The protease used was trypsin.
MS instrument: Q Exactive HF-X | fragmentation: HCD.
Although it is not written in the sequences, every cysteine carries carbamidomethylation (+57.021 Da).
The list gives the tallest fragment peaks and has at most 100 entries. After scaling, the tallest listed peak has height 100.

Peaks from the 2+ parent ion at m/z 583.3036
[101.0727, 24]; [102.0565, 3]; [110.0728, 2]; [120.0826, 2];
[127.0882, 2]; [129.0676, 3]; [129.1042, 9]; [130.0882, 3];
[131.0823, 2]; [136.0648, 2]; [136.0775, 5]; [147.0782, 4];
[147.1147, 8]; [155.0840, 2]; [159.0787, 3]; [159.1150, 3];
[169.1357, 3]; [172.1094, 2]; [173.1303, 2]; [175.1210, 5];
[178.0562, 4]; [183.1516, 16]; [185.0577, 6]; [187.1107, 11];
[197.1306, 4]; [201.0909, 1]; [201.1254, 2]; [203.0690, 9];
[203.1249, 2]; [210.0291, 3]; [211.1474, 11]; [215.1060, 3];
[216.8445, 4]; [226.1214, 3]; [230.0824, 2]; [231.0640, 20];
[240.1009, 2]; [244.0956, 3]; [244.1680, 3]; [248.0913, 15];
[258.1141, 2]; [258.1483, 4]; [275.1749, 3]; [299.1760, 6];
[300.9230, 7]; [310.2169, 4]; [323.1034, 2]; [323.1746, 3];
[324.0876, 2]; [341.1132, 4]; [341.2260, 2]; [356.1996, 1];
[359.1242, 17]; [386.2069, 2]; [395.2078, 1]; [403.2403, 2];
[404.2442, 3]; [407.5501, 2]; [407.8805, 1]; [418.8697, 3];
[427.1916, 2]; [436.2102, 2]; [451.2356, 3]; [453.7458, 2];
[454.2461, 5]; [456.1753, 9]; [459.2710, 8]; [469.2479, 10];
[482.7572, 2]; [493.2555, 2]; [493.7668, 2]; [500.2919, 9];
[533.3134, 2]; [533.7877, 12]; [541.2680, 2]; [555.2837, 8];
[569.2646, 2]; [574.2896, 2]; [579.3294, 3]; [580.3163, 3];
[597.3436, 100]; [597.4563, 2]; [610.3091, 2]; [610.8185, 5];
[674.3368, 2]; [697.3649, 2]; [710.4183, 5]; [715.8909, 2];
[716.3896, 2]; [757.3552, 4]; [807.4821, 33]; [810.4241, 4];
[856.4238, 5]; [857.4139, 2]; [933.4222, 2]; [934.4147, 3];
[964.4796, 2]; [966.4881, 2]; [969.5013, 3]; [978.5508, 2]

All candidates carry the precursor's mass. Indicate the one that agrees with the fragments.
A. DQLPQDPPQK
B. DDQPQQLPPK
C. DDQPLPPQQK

Option: C; peptide: DDQPLPPQQK.

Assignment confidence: confident, 99%
Ions assigned: 597.34 -> y5, 807.48 -> y7, 101.07 -> imm Q, 231.06 -> b2, 359.12 -> b3, 183.15 -> internal PL-CO, 211.15 -> internal PL, 500.29 -> y4, 203.07 -> a2, 129.10 -> y1-H2O, 456.18 -> b4, 147.11 -> y1, 299.18 -> y5²⁺, 258.15 -> y2-NH3, 341.11 -> b3-H2O, 130.09 -> y1-NH3, 323.17 -> internal PPQ, 244.10 -> internal DQ, 226.12 -> internal QP, 275.17 -> y2, 404.24 -> y7²⁺, 451.24 -> internal PPQQ, 580.32 -> y5-NH3, 541.27 -> a5, 533.31 -> internal PLPPQ, 386.21 -> y3-NH3, 569.26 -> b5